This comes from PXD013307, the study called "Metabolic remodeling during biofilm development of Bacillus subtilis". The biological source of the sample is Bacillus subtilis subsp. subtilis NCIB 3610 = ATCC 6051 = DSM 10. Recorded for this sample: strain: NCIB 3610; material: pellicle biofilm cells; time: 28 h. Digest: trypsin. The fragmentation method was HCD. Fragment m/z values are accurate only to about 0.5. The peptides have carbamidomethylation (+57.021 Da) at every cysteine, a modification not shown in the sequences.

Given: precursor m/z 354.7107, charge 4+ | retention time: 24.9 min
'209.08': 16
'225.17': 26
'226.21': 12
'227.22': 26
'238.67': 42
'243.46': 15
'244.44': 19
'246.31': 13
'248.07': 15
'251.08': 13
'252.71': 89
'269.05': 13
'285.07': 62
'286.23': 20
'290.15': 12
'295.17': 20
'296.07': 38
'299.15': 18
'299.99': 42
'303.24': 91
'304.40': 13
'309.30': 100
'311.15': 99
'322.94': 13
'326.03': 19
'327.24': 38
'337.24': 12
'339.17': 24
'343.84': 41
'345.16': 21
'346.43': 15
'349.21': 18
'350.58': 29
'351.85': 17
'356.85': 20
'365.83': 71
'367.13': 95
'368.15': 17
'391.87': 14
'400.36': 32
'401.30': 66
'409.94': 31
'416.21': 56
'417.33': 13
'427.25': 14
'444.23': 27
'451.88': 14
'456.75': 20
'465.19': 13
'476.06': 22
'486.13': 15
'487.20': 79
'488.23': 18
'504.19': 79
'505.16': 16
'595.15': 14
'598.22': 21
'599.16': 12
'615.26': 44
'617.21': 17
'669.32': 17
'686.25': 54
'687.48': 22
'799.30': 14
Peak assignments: b6++ = 309.30, b4+ = 367.13, y2+ = 303.24, b5++ = 252.71, b5+ = 504.19, y4+ = 487.20, b7++ = 365.83, b8++ = 401.30, y2-H2O+ = 285.07, y3+ = 416.21, y6+ = 686.25, y5+ = 615.26, y6++ = 343.84, b3+ = 296.07, y7++ = 400.36, b2+ = 225.17, y4+ iso1 = 488.23, b4+ iso1 = 368.15, b6+ = 617.21, b5+ iso1 = 505.16, b5-H2O+ = 486.13, b9++ = 465.19, y3+ iso1 = 417.33
Best hit: HSAAHLLAQAIKR
Est. probability: 99%
Molecular formula: C62H106N22O16; Cleavages seen: 10 of 12; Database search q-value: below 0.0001; From protein: Threonine--tRNA ligase 1 (thrS, P18255); Location: 76-88; Neutral mass: 1414.814 Da; Order not fixed by the main ion series: H1-S2, K12-R13